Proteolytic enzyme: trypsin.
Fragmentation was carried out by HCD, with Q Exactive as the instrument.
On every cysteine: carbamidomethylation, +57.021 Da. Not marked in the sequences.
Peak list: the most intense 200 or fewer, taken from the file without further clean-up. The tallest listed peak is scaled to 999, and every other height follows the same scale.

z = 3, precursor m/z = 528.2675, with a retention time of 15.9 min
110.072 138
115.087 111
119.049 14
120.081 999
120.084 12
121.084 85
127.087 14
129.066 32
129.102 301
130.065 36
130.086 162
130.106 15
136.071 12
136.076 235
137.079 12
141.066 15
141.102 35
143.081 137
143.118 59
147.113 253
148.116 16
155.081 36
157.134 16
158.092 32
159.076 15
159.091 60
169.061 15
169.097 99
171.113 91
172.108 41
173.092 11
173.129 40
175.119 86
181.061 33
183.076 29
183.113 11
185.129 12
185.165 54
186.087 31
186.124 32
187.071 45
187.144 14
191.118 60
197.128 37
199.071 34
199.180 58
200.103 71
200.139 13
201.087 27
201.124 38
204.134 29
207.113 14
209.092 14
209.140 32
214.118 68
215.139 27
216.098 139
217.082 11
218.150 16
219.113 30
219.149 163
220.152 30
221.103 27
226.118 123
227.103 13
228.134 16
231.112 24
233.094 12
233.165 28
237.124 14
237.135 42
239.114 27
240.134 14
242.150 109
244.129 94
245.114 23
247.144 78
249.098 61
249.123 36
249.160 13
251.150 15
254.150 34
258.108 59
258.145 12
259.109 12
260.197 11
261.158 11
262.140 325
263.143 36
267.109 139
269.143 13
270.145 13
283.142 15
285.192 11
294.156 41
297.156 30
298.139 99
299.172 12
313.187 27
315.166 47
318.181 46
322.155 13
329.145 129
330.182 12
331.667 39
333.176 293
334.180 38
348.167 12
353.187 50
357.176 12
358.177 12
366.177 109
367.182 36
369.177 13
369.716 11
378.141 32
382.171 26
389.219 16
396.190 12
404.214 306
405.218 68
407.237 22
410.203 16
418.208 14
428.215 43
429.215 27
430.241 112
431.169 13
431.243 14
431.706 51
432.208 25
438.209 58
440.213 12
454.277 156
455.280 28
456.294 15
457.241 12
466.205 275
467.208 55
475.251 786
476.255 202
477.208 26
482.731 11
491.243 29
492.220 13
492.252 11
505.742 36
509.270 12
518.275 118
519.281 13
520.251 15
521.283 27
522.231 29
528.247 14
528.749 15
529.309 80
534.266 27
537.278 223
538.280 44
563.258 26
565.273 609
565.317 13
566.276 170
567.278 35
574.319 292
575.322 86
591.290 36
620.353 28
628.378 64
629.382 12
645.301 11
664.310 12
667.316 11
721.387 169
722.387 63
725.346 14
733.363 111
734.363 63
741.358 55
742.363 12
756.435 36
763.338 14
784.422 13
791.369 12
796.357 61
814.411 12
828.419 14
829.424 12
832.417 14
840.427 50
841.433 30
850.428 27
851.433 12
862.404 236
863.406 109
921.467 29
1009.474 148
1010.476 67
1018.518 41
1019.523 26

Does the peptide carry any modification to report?
No, nothing to report.

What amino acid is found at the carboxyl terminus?
K, lysine.

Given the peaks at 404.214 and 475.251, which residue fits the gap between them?
Here the gap is 71.037, a match for alanine (A) with its residue mass of 71.037.

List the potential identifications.
AQEHVPAEFVAAADK
Estimated confidence: 0.99
Competing matches: n/a

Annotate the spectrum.
147.113  y1 +K
262.140  y2 +D
333.176  y3 +A
404.214  y4 +A
475.251  y5 +A
574.319  y6 +V
721.387  y7 +F
850.428  y8 +E
921.467  y9 +A
1018.518  y10 +P
200.103  b2 +AQ
329.145  b3 +E
466.205  b4 +H
565.273  b5 +V
283.142  b5++
331.667  b6++ +P
733.363  b7 +A
862.404  b8 +E
431.706  b8++
1009.474  b9 +F
129.102  y1-H2O
130.086  y1-NH3
244.129  y2-H2O
245.114  y2-NH3
315.166  y3-H2O
457.241  y5-H2O
832.417  y8-H2O
183.076  b2-NH3
645.301  b6-NH3
358.177  b7-H2O++
172.108  a2
438.209  a4
537.278  a5
115.087  AA-CO internal
141.102  PA-CO internal
143.081  AA internal
143.118  VA-CO internal
159.076  AD-CO internal
169.097  PA internal
171.113  VA internal
173.092  AE-CO internal
187.071  AD internal
197.128  VP internal
201.087  AE internal
209.140  HV-CO internal
214.118  AAA internal
219.149  FV-CO internal
237.135  HV internal
239.114  EH-CO internal
242.150  VAA internal
247.144  FV internal
249.098  EH-H2O internal
258.108  QE internal
267.109  EH internal
298.139  PAE internal
313.187  VAAA internal
318.181  FVA internal
348.167  EHV-H2O internal
366.177  EHV internal
389.219  FVAA internal
110.072  immonium H
120.081  immonium F
121.084  immonium F isotope
130.106  y1-H2O isotope
148.116  y1 isotope
220.152  FV-CO internal isotope
259.109  QE internal isotope
263.143  y2 isotope
334.180  y3 isotope
367.182  EHV internal isotope
405.218  y4 isotope
432.208  b8++ isotope
467.208  b4 isotope
476.255  y5 isotope
538.280  a5 isotope
566.276  b5 isotope
567.278  b5 2nd isotope
575.322  y6 isotope
722.387  y7 isotope
734.363  b7 isotope
851.433  y8 isotope
863.406  b8 isotope
1010.476  b9 isotope
1019.523  y10 isotope

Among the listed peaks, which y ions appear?
y1, y2, y3, y4, y5, y6, y7, y8, y9 and y10.